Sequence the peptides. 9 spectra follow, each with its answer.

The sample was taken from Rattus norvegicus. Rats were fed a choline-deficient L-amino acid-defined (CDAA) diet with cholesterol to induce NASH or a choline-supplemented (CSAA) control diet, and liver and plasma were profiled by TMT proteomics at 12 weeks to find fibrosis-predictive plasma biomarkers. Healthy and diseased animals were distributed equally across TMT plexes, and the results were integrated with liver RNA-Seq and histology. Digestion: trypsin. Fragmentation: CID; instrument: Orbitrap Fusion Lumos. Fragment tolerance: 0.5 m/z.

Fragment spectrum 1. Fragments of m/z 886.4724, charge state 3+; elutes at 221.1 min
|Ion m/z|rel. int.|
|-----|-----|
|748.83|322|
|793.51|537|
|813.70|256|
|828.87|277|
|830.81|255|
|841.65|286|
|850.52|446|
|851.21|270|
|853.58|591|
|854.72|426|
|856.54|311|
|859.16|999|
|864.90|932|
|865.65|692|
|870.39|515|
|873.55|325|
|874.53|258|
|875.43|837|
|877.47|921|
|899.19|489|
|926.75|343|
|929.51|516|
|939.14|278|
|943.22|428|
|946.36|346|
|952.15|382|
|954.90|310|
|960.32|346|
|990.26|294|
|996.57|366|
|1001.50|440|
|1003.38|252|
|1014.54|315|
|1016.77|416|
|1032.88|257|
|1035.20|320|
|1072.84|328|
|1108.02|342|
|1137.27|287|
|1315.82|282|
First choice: (tmt)-AC(cam)QGM(ox)SVIIHTAAALDIAGFLPR
Est. probability: 0.90
Precursor mass error: -2.9 ppm | Share of listed intensity explained: 17% | Cleavages seen: 5 of 22 | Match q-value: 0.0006 | Taxon: Rattus norvegicus | Observed mass: 2656.395 Da
Fragment annotation: b5 or b13 2+ at 793.51; b14 2+ at 828.87; b16 2+ at 943.22; y9 at 1001.50; y20 2+ or b18 2+ at 1035.20; y10 at 1072.84; b20 2+ at 1137.27; y13 at 1315.82

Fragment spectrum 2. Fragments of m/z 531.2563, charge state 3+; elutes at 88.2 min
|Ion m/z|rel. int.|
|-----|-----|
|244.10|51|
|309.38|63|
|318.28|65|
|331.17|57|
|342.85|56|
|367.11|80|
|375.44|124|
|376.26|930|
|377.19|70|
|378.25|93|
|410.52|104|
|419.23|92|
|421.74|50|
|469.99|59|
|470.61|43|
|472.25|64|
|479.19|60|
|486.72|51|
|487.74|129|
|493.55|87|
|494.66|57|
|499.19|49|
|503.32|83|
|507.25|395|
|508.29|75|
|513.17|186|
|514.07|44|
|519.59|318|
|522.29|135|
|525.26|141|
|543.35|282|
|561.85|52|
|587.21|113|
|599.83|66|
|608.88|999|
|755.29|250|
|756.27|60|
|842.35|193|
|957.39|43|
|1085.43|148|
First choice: (ac)-ADSRDPASDQMK(tmt)
Est. probability: 0.99
Precursor mass error: -2.5 ppm | Share of listed intensity explained: 73% | Cleavages seen: 9 of 11 | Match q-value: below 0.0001 | Taxon: Rattus norvegicus | Observed mass: 1590.747 Da
Fragment annotation: y3 2+ at 318.28; b6 2+ at 342.85; y1 at 376.26; y1 isotope at 377.19; b7 2+ at 378.25; y5 2+ at 419.23; b8 2+ at 421.74; b4 at 472.25; b9 2+ at 479.19; y11 3+ at 493.55; y7 2+ at 503.32; y2 at 507.25; y2 isotope at 508.29; precursor-H2O 3+ at 525.26; b10 2+ at 543.35; b5 at 587.21; b11-H2O 2+ at 599.83; b11 2+ at 608.88; b7 at 755.29; b7 isotope at 756.27; b8 at 842.35; b9 at 957.39; b10 at 1085.43

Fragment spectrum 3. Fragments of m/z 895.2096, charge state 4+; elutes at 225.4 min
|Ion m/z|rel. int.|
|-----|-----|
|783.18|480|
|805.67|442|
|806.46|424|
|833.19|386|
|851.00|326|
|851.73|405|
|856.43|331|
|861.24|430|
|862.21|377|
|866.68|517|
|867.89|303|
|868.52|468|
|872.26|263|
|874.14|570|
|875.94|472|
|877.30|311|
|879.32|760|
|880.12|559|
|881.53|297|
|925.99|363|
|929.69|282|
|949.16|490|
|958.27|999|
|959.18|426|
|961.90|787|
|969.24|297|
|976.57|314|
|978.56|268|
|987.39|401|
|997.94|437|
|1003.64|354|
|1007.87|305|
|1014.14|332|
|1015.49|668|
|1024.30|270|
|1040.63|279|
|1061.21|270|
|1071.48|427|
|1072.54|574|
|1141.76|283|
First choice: (tmt)-LLSNWEVC(cam)ADM(ox)VGTFTDTEDPAK(tmt)FK(tmt)
Est. probability: 0.90
Precursor mass error: +0.1 ppm | Share of listed intensity explained: 14% | Cleavages seen: 4 of 24 | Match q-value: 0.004 | Taxon: Rattus norvegicus | Observed mass: 3576.809 Da
Fragment annotation: b13 2+ at 861.24; y12 2+ at 929.69; y13 2+ at 958.27; y14 2+ at 1007.87; b7 at 1071.48

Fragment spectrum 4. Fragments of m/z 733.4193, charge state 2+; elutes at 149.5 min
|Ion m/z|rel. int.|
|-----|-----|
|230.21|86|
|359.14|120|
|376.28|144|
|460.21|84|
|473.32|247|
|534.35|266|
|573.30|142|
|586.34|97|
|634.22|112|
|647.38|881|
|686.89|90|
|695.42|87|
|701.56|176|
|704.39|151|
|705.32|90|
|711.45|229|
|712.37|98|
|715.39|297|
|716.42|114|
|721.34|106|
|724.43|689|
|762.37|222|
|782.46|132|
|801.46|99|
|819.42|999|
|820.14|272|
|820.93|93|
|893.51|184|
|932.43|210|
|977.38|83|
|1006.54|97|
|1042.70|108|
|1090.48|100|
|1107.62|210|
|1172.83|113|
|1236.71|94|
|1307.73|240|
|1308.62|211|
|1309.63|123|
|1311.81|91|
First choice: (tmt)-ETLMDLGTK(tmt)
Est. probability: 0.99
Precursor mass error: -1.6 ppm | Share of listed intensity explained: 59% | Cleavages seen: 7 of 8 | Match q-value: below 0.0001 | Taxon: Rattus norvegicus | Observed mass: 1464.824 Da
Fragment annotation: b1 at 359.14; y1 at 376.28; b2 at 460.21; y3 at 534.35; b3 at 573.30; y4 at 647.38; b4 at 704.39; b4 isotope at 705.32; precursor-H2O 2+ at 724.43; y5 at 762.37; b5-H2O at 801.46; b5 at 819.42; y6 at 893.51; b6 at 932.43; y7 at 1006.54; b8 at 1090.48; y8 at 1107.62

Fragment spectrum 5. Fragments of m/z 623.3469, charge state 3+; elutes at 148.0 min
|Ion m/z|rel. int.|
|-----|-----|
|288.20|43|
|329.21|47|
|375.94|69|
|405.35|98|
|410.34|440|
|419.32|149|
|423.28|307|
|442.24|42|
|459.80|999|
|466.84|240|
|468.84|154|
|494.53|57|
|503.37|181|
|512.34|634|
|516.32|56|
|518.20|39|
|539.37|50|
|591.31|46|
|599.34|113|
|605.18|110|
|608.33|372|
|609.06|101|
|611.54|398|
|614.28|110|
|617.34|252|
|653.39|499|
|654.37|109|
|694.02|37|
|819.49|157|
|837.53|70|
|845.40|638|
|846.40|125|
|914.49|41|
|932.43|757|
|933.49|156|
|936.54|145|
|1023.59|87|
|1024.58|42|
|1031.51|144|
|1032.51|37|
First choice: (tmt)-VPLNPSVSPTETELR
Est. probability: 0.99
Precursor mass error: -3.5 ppm | Share of listed intensity explained: 86% | Cleavages seen: 9 of 14 | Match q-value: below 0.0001 | Observed mass: 1867.019 Da
Fragment annotation: y2 at 288.20; b1 at 329.21; b6 2+ at 419.32; y7 2+ at 423.28; b7-H2O 2+ at 459.80; y8 2+ at 466.84; b7 2+ at 468.84; b8-H2O 2+ at 503.37; b8 2+ at 512.34; y9 2+ at 516.32; y4 at 518.20; b3 at 539.37; y11-H2O 2+ at 599.34; y11 2+ at 608.33; b10 2+ at 611.54; precursor-H2O 3+ at 617.34; b4 at 653.39; b4 isotope at 654.37; b6-H2O at 819.49; b6 at 837.53; y7 at 845.40; y7 isotope at 846.40; y8-H2O at 914.49; y8 at 932.43; y8 isotope at 933.49; b7 at 936.54; b8 at 1023.59; b8 isotope at 1024.58; y9 at 1031.51; y9 isotope at 1032.51

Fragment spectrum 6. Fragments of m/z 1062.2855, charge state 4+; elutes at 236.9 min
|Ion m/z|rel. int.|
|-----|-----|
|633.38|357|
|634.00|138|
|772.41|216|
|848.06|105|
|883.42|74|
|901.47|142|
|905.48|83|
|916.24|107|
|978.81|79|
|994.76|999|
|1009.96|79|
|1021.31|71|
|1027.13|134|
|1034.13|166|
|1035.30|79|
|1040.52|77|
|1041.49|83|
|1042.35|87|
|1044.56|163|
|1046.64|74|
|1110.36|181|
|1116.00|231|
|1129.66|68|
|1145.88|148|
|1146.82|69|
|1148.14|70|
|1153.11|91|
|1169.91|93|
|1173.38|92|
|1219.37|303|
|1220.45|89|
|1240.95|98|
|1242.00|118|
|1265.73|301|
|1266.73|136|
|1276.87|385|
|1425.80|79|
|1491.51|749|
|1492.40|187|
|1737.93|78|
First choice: (tmt)-LVLNRNPANYFAEVEQMAFDPSNMPPGIEPSPDK(tmt)
Est. probability: 0.90
Precursor mass error: -3.6 ppm | Share of listed intensity explained: 54% | Cleavages seen: 10 of 33 | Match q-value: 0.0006 | Taxon: Rattus norvegicus | Observed mass: 4245.113 Da
Fragment annotation: y10 2+ at 633.38; y5 at 772.41; y14 2+ at 848.06; y6-H2O at 883.42; y6 at 901.47; y15 2+ at 905.48; b14 2+ at 916.24; y16 2+ at 978.81; b16 2+ at 1044.56; b17 2+ at 1110.36; b18 2+ at 1145.88; b19 2+ at 1219.37; y10 at 1265.73; y10 isotope at 1266.73; b20 2+ at 1276.87; b23 2+ at 1425.80; b24 2+ at 1491.51; b29 2+ at 1737.93

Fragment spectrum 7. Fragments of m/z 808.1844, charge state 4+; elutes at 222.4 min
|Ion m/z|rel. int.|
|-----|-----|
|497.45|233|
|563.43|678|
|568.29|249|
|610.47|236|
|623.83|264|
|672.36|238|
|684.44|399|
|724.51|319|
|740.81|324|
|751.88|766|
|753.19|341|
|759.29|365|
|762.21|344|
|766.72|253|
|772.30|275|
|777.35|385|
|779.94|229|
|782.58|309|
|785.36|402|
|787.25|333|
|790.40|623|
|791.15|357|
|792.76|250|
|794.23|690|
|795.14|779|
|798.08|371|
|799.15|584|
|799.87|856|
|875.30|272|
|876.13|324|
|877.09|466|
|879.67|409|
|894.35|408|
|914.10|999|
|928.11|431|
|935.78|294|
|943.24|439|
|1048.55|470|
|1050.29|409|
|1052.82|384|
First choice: (tmt)-APVIM(ox)GSTEDVQEFLEIYNK(tmt)DK(tmt)
Est. probability: 0.90
Precursor mass error: -3.5 ppm | Share of listed intensity explained: 15% | Cleavages seen: 7 of 21 | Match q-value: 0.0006 | Taxon: Rattus norvegicus | Observed mass: 3228.708 Da
Fragment annotation: b3 at 497.45; b4 at 610.47; b10 2+ at 623.83; y15 3+ at 777.35; b13-H2O 2+ at 792.76; b14 2+ at 875.30; y11 2+ at 943.24; y13 2+ at 1050.29

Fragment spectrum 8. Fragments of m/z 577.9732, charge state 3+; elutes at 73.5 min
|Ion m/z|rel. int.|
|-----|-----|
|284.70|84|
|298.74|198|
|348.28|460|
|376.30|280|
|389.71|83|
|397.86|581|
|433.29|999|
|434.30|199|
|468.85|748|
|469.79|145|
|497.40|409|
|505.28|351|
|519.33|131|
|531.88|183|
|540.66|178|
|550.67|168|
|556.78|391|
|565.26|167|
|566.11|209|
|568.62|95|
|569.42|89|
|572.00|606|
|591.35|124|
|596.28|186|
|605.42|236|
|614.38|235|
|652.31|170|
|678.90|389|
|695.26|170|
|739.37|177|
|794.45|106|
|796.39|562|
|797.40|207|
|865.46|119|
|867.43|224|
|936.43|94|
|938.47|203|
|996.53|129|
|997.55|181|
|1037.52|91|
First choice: (tmt)-DNHVVAAGSM(ox)EK(tmt)
Est. probability: 0.99
Precursor mass error: -2.9 ppm | Share of listed intensity explained: 80% | Cleavages seen: 9 of 11 | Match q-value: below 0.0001 | Taxon: Rattus norvegicus | Observed mass: 1730.898 Da
Fragment annotation: b3 2+ at 298.74; b4 2+ at 348.28; y1 at 376.30; b5 2+ at 397.86; b6 2+ at 433.29; b7 2+ at 468.85; b8 2+ at 497.40; y2 at 505.28; y8 2+ at 519.33; b9-H2O 2+ at 531.88; b9 2+ at 540.66; precursor-H2O 3+ at 572.00; b3 at 596.28; b10-H2O 2+ at 605.42; b10 2+ at 614.38; y3 at 652.31; b11 2+ at 678.90; b4 at 695.26; y4 at 739.37; b5 at 794.45; y5 at 796.39; y5 isotope at 797.40; b6 at 865.46; y6 at 867.43; b7 at 936.43; y7 at 938.47; y8 at 1037.52

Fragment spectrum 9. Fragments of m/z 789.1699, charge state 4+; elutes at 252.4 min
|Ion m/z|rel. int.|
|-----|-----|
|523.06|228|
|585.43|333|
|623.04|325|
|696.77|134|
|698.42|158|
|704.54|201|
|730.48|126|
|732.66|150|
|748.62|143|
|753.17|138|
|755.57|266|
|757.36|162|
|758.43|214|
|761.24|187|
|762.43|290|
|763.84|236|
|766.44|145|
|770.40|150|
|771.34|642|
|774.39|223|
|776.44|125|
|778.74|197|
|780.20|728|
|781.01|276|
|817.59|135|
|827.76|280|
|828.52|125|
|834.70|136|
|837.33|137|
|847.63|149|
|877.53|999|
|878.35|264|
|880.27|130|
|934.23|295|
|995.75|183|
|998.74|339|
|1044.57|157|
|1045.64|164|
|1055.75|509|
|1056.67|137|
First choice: (tmt)-LGDPAEYAHLVQMVIENPFLNGEVIR
Est. probability: 0.90
Precursor mass error: -0.8 ppm | Share of listed intensity explained: 29% | Cleavages seen: 6 of 25 | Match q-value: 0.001 | Taxon: Rattus norvegicus | Observed mass: 3152.650 Da
Fragment annotation: b11 2+ at 698.42; b12 2+ at 762.43; b14 2+ at 877.53; y15 2+ at 880.27; b15 2+ at 934.23; b16 2+ at 998.74; y9 at 1044.57; b17 2+ at 1055.75